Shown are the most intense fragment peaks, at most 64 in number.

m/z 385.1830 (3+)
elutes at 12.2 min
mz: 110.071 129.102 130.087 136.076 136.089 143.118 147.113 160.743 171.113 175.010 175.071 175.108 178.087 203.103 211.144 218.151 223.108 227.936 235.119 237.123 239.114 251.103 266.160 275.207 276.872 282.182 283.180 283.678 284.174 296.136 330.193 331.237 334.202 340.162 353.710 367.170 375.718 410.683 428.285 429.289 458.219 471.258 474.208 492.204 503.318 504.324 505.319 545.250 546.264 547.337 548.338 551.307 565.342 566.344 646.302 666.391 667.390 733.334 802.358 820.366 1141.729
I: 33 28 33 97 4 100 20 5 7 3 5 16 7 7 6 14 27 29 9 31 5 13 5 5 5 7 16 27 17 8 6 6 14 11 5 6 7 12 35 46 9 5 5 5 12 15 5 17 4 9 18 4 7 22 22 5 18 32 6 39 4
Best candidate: GIYSSTSC[Propionamide]HK
Confidence: highly likely, 90%
PTMs: propionamide on C8
Precursor error: +3.3 ppm
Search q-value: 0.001
Organism: Heterocephalus glaber
Order not shown by the fragments: G1-I2
Ions assigned:
Imm-H	110.071
y1-H2O+	129.102
y1-NH3+	130.087
Imm-Y	136.076
a2+	143.118
y1+	147.113
b2+	171.113
int. SS	175.071
int. YS-CO	223.108
int. YS	251.103
y2-H2O+	266.160
y2+	284.174
y6++	367.170
y7++	410.683
y3+	458.219
y4+	545.250
y5+	646.302
y6+	733.334
y7-H2O+	802.358
y7+	820.366

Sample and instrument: The study's record names Mus musculus and Heterocephalus glaber. Conditions of this sample: extract: in-gel tryptic digest. Digestion protease: trypsin. Measured on Orbitrap Exploris 480 (HCD).